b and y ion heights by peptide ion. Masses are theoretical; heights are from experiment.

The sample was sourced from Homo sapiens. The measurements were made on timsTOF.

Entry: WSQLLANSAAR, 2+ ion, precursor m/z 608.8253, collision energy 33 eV
'274.119' '6' (b2)
'317.193' '10' (y3)
'402.177' '21' (b3)
'404.225' '14' (y4)
'515.261' '20' (b4)
'518.268' '25' (y5)
'589.305' '100' (y6)
'628.345' '4' (b5)
'699.382' '6' (b6)
'702.389' '74' (y7)
'815.473' '45' (y8)
'943.532' '24' (y9)
'1030.564' '32' (y10)

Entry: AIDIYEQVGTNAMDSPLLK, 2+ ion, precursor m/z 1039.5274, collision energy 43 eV
'300.155' '39' (b3)
'413.239' '45' (b4)
'470.334' '100' (y4)
'557.366' '17' (y5)
'576.303' '18' (b5)
'672.393' '52' (y6)
'705.345' '32' (b6)
'803.433' '32' (y7)
'833.404' '10' (b7)
'874.470' '36' (y8)
'932.472' '62' (b8)
'988.513' '24' (y9)
'989.494' '22' (b9)
'1089.561' '13' (y10)
'1090.542' '32' (b10)
'1146.582' '35' (y11)
'1204.584' '24' (b11)
'1245.651' '24' (y12)
'1275.622' '15' (b12)
'1373.709' '12' (y13)
'1406.662' '20' (b13)
'1521.689' '24' (b14)
'1608.721' '10' (b15)
'1665.815' '16' (y15)

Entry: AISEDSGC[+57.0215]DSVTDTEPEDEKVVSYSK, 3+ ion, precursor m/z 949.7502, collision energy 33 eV
'401.203' '50' (b4)
'470.261' '59' (y8 2+)
'484.240' '82' (y4)
'516.230' '50' (b5)
'583.309' '77' (y5)
'603.262' '35' (b6)
'640.822' '48' (y11 2+)
'660.284' '39' (b7)
'682.377' '24' (y6)
'705.343' '40' (y12 2+)
'810.472' '50' (y7)
'813.381' '50' (y14 2+)
'820.314' '54' (b8)
'863.905' '49' (y15 2+)
'935.341' '21' (b9)
'939.515' '28' (y8)
'956.955' '62' (y17 2+)
'1014.468' '71' (y18 2+)
'1094.484' '21' (y19 2+)
'1121.442' '33' (b11)
'1122.994' '38' (y20 2+)
'1166.510' '27' (y21 2+)
'1222.489' '31' (b12)
'1224.024' '96' (y22 2+)
'1226.021' '31' (b23 2+)
'1280.637' '32' (y11)
'1288.545' '62' (y23 2+)
'1332.061' '100' (y24 2+)

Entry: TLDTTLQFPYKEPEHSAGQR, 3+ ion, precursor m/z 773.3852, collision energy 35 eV
'215.139' '20' (b2)
'330.166' '80' (b3)
'360.199' '45' (y3)
'431.214' '76' (b4)
'431.236' '62' (y4)
'441.215' '54' (y8 2+)
'505.736' '62' (y9 2+)
'518.268' '29' (y5)
'532.261' '48' (b5)
'569.784' '32' (y10 2+)
'645.345' '37' (b6)
'651.315' '34' (y11 2+)
'654.845' '87' (b11 2+)
'655.327' '57' (y6)
'699.842' '62' (y12 2+)
'773.376' '66' (y13 2+)
'773.404' '92' (b7)
'832.414' '29' (b14 2+)
'837.405' '100' (y14 2+)
'881.422' '32' (y8)
'893.947' '56' (y15 2+)
'920.472' '24' (b8)
'944.460' '57' (b16 2+)
'944.471' '77' (y16 2+)
'994.995' '52' (y17 2+)
'1010.465' '33' (y9)
'1052.508' '61' (y18 2+)
'1437.726' '20' (b12)

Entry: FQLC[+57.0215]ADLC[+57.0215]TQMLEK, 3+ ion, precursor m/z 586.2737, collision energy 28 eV
'276.134' '78' (b2)
'520.280' '64' (y4)
'620.286' '100' (b5)
'741.344' '84' (y12 2+)
'1237.534' '36' (b10)

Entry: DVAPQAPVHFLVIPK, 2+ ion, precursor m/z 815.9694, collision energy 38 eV
'244.166' '100' (y2)
'357.250' '75' (y3)
'569.402' '39' (y5)
'582.288' '52' (b6)
'1049.651' '23' (y9)
'1120.688' '18' (y10)
'1274.689' '55' (b12)
'1345.799' '58' (y12)
'1387.773' '58' (b13)